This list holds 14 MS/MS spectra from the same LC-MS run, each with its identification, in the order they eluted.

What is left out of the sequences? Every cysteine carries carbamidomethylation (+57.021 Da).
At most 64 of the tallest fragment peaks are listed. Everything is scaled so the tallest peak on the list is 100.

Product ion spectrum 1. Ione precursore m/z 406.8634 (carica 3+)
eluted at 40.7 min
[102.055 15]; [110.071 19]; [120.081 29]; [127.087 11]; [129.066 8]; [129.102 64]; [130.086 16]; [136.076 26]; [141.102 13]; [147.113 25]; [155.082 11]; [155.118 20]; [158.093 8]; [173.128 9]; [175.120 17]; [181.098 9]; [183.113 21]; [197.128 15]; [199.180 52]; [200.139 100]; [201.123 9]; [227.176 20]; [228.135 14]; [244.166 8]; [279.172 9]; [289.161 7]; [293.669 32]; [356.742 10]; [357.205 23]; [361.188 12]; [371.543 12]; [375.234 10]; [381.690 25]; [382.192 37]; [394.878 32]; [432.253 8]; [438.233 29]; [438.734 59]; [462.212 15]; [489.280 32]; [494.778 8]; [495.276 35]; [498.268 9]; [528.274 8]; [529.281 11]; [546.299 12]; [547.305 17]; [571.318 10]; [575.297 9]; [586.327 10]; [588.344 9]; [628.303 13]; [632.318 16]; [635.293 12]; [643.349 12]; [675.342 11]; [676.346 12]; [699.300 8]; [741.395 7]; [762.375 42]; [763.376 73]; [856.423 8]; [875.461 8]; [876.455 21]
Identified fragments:
- y1, 147.113
- y5, 628.303
- y6, 741.395
- y7, 856.423
- y1-H2O, 129.102
- y1-NH3, 130.086
- immonium E, 102.055
- immonium H, 110.071
- immonium F, 120.081
Ranking:
1. TNFDLSQHEK (prob. 90%)
Molecular formula: C52H79N15O19
Share of listed intensity explained: 15%
Cleavages seen: 4 of 9
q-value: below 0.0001
Further peaks fit a co-eluting peptide: RM[Oxidation]SALGPGGLSR, charge 3, m/z 406.55; its peaks: y1 175.120, y3 375.234, b4 462.212, y5 489.280, b5 575.297, y6 586.327, b6 632.318, y7 643.349

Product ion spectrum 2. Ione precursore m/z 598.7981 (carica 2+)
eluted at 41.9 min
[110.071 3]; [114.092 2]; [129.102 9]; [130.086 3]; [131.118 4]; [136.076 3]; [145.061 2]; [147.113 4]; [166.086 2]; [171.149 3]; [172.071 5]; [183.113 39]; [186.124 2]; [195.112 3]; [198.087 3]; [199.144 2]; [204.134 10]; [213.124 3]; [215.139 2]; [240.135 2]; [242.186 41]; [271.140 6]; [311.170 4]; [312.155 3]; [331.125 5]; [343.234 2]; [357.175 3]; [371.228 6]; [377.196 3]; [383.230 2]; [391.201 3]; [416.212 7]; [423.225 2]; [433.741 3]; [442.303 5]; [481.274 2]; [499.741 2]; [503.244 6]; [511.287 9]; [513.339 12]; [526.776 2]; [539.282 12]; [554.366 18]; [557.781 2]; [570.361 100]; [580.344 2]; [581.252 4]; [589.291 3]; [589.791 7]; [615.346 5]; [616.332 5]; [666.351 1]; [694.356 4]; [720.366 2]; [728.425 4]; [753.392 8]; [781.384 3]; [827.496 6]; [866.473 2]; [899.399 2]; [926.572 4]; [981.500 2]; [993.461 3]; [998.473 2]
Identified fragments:
- y1, 147.113
- y2, 204.134
- y4, 416.212
- y5, 503.244
- y6, 616.332
- y7, 753.392
- y7++, 377.196
- y8, 866.473
- y8++, 433.741
- y9, 981.500
- y10++, 526.776
- b2, 145.061
- b4, 331.125
- b7, 694.356
- b8, 781.384
- b8++, 391.201
- b10, 993.461
- y1-H2O, 129.102
- y1-NH3, 130.086
- y2-H2O, 186.124
- b3-H2O, 198.087
- parent-H2O++, 589.791
- immonium H, 110.071
Ranking:
1. GSADIHLSPDGK (prob. 95%)
Molecular formula: C50H81N15O19
Share of listed intensity explained: 23%
Cleavages seen: 9 of 11
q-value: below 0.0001

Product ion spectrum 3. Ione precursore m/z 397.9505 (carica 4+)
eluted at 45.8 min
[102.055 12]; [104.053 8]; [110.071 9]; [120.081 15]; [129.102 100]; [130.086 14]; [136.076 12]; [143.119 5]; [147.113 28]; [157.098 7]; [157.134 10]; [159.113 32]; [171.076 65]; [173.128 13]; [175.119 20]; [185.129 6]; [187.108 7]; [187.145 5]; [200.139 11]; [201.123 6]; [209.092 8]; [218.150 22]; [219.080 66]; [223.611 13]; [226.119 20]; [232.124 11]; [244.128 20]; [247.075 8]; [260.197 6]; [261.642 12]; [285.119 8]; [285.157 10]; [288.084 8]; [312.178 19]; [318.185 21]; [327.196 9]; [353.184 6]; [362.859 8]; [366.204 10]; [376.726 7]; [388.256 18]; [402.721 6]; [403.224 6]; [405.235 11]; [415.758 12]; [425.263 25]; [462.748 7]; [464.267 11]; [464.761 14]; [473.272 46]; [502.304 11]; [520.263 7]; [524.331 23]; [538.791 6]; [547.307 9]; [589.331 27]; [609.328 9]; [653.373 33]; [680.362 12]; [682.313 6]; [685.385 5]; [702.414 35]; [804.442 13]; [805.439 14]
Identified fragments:
- y1, 175.119
- y2, 312.178
- y3, 425.263
- y4, 524.331
- y5, 653.373
- y6++, 376.726
- y7++, 405.235
- y8++, 462.748
- y9++, 520.263
- y5-H2O++, 318.185
- immonium E, 102.055
- immonium H, 110.071
Ranking:
1. NQHGIDDGVEVLHR (prob. 99%)
Molecular formula: C66H105N23O23
Share of listed intensity explained: 19%
Cleavages seen: 9 of 13
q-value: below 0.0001

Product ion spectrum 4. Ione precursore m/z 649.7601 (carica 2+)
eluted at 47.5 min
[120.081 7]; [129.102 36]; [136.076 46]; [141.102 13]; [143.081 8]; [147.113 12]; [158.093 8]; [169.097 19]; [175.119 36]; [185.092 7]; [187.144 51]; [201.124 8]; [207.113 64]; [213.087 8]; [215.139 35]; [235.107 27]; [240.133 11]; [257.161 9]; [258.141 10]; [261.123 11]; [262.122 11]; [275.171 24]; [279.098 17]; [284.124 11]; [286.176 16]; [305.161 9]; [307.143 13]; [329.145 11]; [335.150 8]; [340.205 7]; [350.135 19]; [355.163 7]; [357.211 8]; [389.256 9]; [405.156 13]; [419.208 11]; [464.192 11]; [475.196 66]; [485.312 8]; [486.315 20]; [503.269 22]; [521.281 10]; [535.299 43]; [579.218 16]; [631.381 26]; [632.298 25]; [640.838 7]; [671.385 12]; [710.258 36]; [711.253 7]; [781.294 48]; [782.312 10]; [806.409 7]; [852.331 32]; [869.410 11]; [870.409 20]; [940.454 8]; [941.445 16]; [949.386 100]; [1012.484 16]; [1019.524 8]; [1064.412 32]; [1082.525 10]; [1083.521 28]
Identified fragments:
- y1, 175.119
- y2, 335.150
- y3, 464.192
- y4, 579.218
- y5, 710.258
- y6, 781.294
- y7, 852.331
- y8, 949.386
- y8++, 475.196
- y9, 1064.412
- b2, 235.107
- b3, 350.135
- y1-NH3, 158.093
- a2, 207.113
- internal PA-CO, 141.102
- internal AA, 143.081
- internal PA, 169.097
- internal DP-CO, 185.092
- internal DP, 213.087
- internal PAA, 240.133
- internal YD, 279.098
- internal DPA, 284.124
- internal DPAA, 355.163
- immonium Y, 136.076
Ranking:
1. AYDPAAMDECR (prob. 99%)
Molecular formula: C52H79N15O20S2
Share of listed intensity explained: 51%
Cleavages seen: 9 of 10
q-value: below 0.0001

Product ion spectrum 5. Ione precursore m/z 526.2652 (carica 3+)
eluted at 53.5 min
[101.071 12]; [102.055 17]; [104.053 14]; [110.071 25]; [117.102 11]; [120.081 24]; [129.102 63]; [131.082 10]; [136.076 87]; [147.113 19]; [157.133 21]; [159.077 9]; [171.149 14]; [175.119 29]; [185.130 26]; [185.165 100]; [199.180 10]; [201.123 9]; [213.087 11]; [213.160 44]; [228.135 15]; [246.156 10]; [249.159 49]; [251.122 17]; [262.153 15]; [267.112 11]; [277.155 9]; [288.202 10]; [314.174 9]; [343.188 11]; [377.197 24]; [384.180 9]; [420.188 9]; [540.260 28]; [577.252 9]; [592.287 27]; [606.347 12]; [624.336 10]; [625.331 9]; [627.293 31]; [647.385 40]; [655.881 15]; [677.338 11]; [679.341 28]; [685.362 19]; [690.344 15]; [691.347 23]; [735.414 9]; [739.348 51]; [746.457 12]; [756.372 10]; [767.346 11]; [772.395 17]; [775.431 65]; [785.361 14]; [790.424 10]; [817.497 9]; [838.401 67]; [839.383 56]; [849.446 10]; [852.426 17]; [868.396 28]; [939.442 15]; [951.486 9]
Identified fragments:
- y1, 175.119
- y2, 246.156
- y3, 377.197
- y4, 540.260
- y5, 627.293
- y7, 785.361
- b6, 679.341
- b8, 849.446
- y7-H2O, 767.346
- y7-H2O++, 384.180
- a2, 199.180
- internal GLG, 228.135
- immonium E, 102.055
- immonium M, 104.053
- immonium H, 110.071
- immonium Y, 136.076
Ranking:
1. ILHEEGLGTSYMAR (prob. 99%)
Molecular formula: C68H109N19O22S
Share of listed intensity explained: 25%
Cleavages seen: 8 of 13
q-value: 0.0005

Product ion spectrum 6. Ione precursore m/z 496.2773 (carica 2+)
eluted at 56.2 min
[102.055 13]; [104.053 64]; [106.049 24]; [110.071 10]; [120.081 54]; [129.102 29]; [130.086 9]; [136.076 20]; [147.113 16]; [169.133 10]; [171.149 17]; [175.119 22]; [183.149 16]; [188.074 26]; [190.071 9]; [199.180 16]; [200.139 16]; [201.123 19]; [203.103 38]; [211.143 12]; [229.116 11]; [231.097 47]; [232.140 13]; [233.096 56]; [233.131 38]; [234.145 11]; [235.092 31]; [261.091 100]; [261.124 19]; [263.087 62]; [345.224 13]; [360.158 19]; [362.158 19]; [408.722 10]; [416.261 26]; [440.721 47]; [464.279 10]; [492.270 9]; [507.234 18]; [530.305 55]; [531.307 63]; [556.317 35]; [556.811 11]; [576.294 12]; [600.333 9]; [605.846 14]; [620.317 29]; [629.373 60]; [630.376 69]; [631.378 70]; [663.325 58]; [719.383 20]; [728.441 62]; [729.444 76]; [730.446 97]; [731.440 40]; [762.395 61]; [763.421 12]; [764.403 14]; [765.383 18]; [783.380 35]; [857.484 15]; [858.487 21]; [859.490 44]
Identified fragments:
- y1, 147.113
- y5, 630.376
- y6, 731.440
- b2, 261.124
- y1-H2O, 129.102
- y1-NH3, 130.086
- a2, 233.131
- parent-CH4SO++, 464.279
- immonium E, 102.055
- immonium M, 104.053
Ranking:
1. M[Oxidation]ITIEQLK (prob. 90%)
Molecular formula: C43H78N10O14S
Share of listed intensity explained: 15%
Cleavages seen: 3 of 7
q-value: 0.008
Further peaks fit a co-eluting peptide: MEVVNALGR, charge 2, m/z 494.77; its peaks: y1 175.119, y2 232.140, b2 261.091, y3 345.224, b3 360.158, y4 416.261, y5 530.305, y6 629.373, y7 728.441, y8 857.484

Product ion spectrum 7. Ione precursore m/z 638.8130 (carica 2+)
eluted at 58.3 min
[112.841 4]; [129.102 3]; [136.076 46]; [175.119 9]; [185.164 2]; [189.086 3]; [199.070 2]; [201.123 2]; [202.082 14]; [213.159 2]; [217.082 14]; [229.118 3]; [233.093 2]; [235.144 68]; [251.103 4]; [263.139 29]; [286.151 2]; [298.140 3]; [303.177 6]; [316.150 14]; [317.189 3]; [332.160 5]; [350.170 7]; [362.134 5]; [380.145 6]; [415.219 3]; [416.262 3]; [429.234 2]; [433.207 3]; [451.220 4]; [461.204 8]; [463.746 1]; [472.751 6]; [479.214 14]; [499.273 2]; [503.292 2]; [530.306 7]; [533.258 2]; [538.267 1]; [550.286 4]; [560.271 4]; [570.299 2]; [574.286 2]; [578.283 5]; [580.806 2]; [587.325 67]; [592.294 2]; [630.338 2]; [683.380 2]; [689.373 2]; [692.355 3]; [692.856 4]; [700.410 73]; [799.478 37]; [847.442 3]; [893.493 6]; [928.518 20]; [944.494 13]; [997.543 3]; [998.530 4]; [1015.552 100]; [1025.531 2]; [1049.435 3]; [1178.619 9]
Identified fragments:
- y1, 175.119
- y4, 416.262
- y5, 503.292
- y6, 689.373
- y8, 847.442
- y9, 944.494
- y9++, 472.751
- y10++, 538.267
- b2, 202.082
- y8-H2O++, 415.219
- y9-H2O++, 463.746
Ranking:
1. SNMPGTWSVAAR (prob. 90%)
Molecular formula: C54H85N17O17S
Share of listed intensity explained: 8%
Cleavages seen: 7 of 11
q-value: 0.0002
Further peaks fit a co-eluting peptide: VYSEVIGNIQR, charge 2, m/z 639.35; its peaks: b2 263.139, y2 303.177, b3 350.170, b4 479.214, y4 530.306, b5 578.283, y5 587.325, y6 700.410, y7 799.478, y8 928.518, y9 1015.552, y10 1178.619

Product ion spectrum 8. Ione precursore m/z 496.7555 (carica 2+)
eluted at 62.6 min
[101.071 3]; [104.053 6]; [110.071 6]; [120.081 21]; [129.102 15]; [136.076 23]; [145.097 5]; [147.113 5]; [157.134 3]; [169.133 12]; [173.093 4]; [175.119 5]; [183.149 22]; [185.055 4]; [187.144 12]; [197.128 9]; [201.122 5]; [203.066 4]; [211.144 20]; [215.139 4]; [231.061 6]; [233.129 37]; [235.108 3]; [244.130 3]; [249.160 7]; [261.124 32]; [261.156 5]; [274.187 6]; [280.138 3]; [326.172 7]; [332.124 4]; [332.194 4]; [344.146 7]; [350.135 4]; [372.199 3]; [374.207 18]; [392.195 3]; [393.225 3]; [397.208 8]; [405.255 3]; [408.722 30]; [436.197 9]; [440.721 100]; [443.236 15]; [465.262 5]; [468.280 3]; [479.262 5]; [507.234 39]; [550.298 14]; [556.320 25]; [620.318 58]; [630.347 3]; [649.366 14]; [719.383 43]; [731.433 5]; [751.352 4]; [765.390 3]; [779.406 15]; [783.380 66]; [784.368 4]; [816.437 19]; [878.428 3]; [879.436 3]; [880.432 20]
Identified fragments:
- y1, 147.113
- y2, 261.156
- y3, 332.194
- y4, 479.262
- y5, 550.298
- y6, 649.366
- b2, 231.061
- b3, 344.146
- y1-H2O, 129.102
- y2-NH3, 244.130
- a2, 203.066
- immonium F, 120.081
Ranking:
1. DDIVAFANK (prob. 90%)
Molecular formula: C44H69N11O15
Share of listed intensity explained: 12%
Cleavages seen: 7 of 8
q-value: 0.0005
Further peaks fit a co-eluting peptide: LPYLANM[Oxidation]R, charge 2, m/z 497.26; its peaks: y1 175.119, b2 211.144, b3 374.207, y3 436.197, y4 507.234, y5 620.318, y6 783.380, y7 880.432

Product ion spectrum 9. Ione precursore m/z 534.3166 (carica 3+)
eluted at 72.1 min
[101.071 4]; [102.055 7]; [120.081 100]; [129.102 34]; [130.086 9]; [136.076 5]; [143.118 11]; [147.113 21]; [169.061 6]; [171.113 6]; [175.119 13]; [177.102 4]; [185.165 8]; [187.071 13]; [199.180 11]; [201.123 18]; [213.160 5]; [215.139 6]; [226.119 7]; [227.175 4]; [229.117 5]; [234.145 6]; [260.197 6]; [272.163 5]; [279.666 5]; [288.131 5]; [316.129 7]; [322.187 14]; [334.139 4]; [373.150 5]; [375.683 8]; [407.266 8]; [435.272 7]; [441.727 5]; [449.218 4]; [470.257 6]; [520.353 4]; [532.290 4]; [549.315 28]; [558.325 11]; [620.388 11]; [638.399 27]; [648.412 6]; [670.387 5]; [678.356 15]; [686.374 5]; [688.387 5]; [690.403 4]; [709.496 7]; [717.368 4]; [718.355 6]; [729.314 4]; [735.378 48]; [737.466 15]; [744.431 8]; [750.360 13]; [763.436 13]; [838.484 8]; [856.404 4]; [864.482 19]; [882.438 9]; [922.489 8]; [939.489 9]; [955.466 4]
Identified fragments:
- y1, 147.113
- y2, 260.197
- y3, 407.266
- y4, 520.353
- y5, 648.412
- y6, 763.436
- y7, 864.482
- y13++, 744.431
- b2, 227.175
- b6, 638.399
- b7, 737.466
- y1-H2O, 129.102
- y1-NH3, 130.086
- b6-H2O, 620.388
- a2, 199.180
- immonium Q, 101.071
- immonium F, 120.081
Ranking:
1. ILRPASVTDQIFIK (prob. 99%)
Molecular formula: C74H125N19O20
Share of listed intensity explained: 43%
Cleavages seen: 10 of 13
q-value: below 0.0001
Further peaks fit a co-eluting peptide: EGFGENLFR, charge 2, m/z 534.76; its peaks: y1 175.119, b2 187.071, y2 322.187, b3 334.139, y3 435.272, y4 549.315, y5 678.356, y6 735.378

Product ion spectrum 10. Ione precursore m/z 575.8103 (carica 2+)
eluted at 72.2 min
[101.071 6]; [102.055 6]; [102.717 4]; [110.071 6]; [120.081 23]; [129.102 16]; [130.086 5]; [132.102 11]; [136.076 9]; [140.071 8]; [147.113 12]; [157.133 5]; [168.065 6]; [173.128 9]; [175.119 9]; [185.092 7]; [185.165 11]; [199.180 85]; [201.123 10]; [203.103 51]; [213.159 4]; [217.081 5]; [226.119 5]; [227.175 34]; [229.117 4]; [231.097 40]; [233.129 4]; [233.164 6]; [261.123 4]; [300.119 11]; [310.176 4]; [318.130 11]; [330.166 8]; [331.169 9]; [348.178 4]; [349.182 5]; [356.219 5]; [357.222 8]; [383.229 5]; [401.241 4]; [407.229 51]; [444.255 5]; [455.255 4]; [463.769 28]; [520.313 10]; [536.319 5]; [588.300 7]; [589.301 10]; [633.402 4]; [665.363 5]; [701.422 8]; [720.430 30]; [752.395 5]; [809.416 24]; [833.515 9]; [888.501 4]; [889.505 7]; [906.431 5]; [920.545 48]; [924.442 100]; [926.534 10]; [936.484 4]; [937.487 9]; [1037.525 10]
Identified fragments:
- y1, 175.119
- y4, 536.319
- y5, 665.363
- y6, 752.395
- y7, 809.416
- y8, 924.442
- y9, 1037.525
- b2, 227.175
- y8-H2O, 906.431
- a2, 199.180
- immonium E, 102.055
- immonium F, 120.081
Ranking:
1. LIDGSEFTLR (prob. 99%)
Molecular formula: C51H83N13O17
Share of listed intensity explained: 35%
Cleavages seen: 7 of 9
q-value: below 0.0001
Further peaks fit a co-eluting peptide: TESISLLPYK, charge 2, m/z 575.82; its peaks: y1 147.113, b2 231.097, y2 310.176, b3 318.130, y3 407.229, y4 520.313, y6 720.430, y7 833.515, y8 920.545

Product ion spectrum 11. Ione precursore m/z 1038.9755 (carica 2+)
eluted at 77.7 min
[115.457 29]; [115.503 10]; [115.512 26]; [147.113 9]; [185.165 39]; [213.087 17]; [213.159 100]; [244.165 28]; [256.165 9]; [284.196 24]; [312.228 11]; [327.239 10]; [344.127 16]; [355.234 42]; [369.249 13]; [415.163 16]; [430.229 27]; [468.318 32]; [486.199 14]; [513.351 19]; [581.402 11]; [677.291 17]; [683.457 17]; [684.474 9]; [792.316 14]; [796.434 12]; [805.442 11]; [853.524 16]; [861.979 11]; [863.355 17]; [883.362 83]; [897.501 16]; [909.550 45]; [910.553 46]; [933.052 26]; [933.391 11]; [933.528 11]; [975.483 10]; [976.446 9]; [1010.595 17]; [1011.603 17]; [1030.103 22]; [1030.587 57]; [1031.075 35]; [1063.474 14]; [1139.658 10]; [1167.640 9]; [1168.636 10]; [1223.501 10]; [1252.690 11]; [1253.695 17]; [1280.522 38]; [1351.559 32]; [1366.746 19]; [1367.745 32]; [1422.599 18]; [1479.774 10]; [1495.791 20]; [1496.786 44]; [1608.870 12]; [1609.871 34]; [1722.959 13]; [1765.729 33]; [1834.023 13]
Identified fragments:
- y1, 147.113
- y4, 430.229
- y6, 677.291
- y7, 792.316
- y8, 863.355
- y9, 976.446
- y10, 1063.474
- y11, 1223.501
- y12, 1280.522
- y13, 1351.559
- y14, 1422.599
- y17, 1765.729
- y17++, 883.362
- b2, 213.159
- b3, 312.228
- a2, 185.165
- internal PDM, 344.127
- internal PDMA, 415.163
- internal PDMAA, 486.199
Ranking:
1. VLVPDMAAGCSLADSCPADK (prob. 99%)
Molecular formula: C85H141N23O31S3
Share of listed intensity explained: 36%
Cleavages seen: 13 of 19
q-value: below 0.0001
Further peaks fit a co-eluting peptide: IVAALLENNQTPEGIRIPK, charge 2, m/z 1038.59; its peaks: y2 244.165, b3 284.196, b4 355.234, b5 468.318, y4 513.351, b6 581.402, y6 683.457, y8 909.550, y9 1010.595, b11 1167.640, y12 1366.746, y13 1495.791, y14 1608.870

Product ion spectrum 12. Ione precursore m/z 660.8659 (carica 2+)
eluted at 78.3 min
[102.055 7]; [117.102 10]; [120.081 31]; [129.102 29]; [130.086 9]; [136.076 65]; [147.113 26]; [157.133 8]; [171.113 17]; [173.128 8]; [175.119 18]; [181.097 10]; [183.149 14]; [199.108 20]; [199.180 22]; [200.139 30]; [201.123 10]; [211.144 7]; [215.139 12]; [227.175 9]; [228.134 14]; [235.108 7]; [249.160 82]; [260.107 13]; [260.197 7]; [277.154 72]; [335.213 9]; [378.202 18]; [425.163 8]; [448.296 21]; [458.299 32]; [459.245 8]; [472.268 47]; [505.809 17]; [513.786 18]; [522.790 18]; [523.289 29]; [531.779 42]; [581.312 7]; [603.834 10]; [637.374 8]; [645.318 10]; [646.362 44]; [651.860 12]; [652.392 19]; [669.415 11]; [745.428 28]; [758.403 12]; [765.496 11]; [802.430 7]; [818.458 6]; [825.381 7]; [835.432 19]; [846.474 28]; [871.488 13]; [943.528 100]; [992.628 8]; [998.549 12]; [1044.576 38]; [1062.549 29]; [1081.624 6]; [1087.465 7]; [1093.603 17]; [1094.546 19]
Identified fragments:
- y1, 147.113
- y2, 260.197
- y4, 458.299
- y6, 646.362
- y7, 745.428
- y8, 846.474
- y9, 943.528
- y9++, 472.268
- y10, 1044.576
- y10++, 522.790
- b2, 277.154
- b3, 378.202
- y1-H2O, 129.102
- y1-NH3, 130.086
- y10-H2O++, 513.786
- a2, 249.160
- parent-H2O++, 651.860
- internal TP-CO, 171.113
- internal TV-CO, 173.128
- internal TP-H2O, 181.097
- internal TP, 199.108
- internal TV, 201.123
- internal LT, 215.139
- immonium Y, 136.076
Ranking:
1. YLTPTVGMPTLK (prob. 99%)
Molecular formula: C61H101N13O17S
Share of listed intensity explained: 57%
Cleavages seen: 8 of 11
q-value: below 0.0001

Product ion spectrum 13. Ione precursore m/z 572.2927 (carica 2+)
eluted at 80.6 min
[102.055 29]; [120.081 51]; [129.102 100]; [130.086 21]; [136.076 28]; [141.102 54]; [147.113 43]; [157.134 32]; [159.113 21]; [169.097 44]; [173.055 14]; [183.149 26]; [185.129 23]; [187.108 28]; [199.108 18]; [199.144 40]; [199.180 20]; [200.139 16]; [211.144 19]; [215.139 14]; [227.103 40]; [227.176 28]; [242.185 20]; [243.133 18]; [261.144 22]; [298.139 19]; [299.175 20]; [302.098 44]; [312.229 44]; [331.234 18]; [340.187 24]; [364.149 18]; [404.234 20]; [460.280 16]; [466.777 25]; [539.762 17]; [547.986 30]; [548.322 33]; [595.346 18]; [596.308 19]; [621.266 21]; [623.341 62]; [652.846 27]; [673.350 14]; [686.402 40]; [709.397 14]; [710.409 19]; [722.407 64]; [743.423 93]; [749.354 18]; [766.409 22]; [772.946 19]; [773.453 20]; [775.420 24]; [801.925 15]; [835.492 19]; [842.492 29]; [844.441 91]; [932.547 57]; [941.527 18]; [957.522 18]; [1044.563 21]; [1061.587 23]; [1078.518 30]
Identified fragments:
- y6, 686.402
- y7, 743.423
- y8, 842.492
- b2, 173.055
- b3, 302.098
- immonium E, 102.055
Ranking:
1. DGEVGPIMLGR (prob. 90%)
Molecular formula: C48H82N14O16S
Share of listed intensity explained: 13%
Cleavages seen: 4 of 10
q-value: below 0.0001
Further peaks fit a co-eluting peptide: APELLKEPLVYEAIK, charge 3, m/z 571.67; its peaks: y1 147.113, b2 169.097, b3 298.139, y3 331.234, y4 460.280, y5 623.341, y6 722.407, y7 835.492, y8 932.547, y9 1061.587

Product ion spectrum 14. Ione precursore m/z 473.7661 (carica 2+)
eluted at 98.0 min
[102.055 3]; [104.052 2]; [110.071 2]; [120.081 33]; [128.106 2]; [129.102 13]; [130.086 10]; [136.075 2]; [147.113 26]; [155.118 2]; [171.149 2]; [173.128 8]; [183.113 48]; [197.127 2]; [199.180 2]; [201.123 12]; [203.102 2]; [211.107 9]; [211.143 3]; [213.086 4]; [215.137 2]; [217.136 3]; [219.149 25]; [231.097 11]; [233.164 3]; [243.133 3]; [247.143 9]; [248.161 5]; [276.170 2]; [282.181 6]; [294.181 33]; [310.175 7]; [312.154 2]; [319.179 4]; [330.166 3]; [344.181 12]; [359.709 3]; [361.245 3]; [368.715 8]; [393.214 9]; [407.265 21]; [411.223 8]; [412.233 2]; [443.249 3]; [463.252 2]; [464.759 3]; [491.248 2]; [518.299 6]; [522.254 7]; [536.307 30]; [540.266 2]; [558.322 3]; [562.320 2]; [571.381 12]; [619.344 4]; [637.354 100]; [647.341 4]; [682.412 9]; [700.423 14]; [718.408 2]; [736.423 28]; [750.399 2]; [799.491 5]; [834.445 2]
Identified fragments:
- y1, 147.113
- y2, 294.181
- y3, 407.265
- y4, 536.307
- y5, 637.354
- y5++, 319.179
- y6, 736.423
- y6++, 368.715
- b2, 211.107
- b3, 310.175
- b4, 411.223
- b5, 540.266
- y1-H2O, 129.102
- y1-NH3, 130.086
- y2-H2O, 276.170
- y4-H2O, 518.299
- y5-H2O, 619.344
- y6-H2O, 718.408
- y6-H2O++, 359.709
- b4-H2O, 393.214
- b5-H2O, 522.254
- a2, 183.113
- a3, 282.181
- parent-H2O++, 464.759
- internal VT-CO, 173.128
- internal VT, 201.123
- internal TE-CO, 203.102
- internal TE-H2O, 213.086
- internal EL-CO, 215.137
- internal TE, 231.097
- internal EL, 243.133
- internal VTE-H2O, 312.154
- internal VTE, 330.166
- internal TEL, 344.181
- internal VTEL, 443.249
- internal TELF, 491.248
- immonium E, 102.055
- immonium F, 120.081
Ranking:
1. [Gln->pyro-Glu]-QVVTELFK (prob. 99%)
Molecular formula: C45H71N9O13
Share of listed intensity explained: 80%
Cleavages seen: 6 of 7
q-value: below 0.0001
Further peaks fit a co-eluting peptide: FVEPLITK, charge 2, m/z 473.78; its peaks: b2 247.143, y2 248.161, y3 361.245, y5 571.381, y6 700.423, y7 799.491

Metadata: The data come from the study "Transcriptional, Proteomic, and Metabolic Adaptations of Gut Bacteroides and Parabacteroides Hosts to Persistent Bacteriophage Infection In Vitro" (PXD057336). enzyme=trypsin. Fragmentation by HCD; spectra measured on Orbitrap Exploris 480.